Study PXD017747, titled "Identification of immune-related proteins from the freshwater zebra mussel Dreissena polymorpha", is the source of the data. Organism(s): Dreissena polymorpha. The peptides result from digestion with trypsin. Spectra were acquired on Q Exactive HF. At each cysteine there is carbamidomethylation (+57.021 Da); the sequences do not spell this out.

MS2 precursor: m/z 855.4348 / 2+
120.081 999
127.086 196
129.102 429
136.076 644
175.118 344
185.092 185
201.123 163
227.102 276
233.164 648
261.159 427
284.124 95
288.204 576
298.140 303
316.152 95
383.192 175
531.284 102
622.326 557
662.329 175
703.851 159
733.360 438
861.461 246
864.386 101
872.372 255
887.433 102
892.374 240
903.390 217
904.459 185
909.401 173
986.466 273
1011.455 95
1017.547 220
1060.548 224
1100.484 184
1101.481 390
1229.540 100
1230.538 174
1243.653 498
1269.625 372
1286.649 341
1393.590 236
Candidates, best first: {"FLYPEGVK(carb)AMGEAVR": "moderate", "(carb)-FLYPEGVKAMGEAVR": "very low"}
The site of the modification is ambiguous.
Measured neutral mass: 1708.855 Da
Annotated peaks, assuming the first: 120.08 is imm. F | 136.08 is imm. Y | 175.12 is y1 | 227.10 is internal-PE | 233.16 is a2 | 261.16 is b2 | 284.12 is internal-PEG | 383.19 is internal-PEGV | 531.28 is y5 | 662.33 is y6 | 733.36 is y7 | 887.43 is y8-NH3 | 904.46 is y8 | 1060.55 is y10 | 1269.63 is y12-NH3 | 1286.65 is y12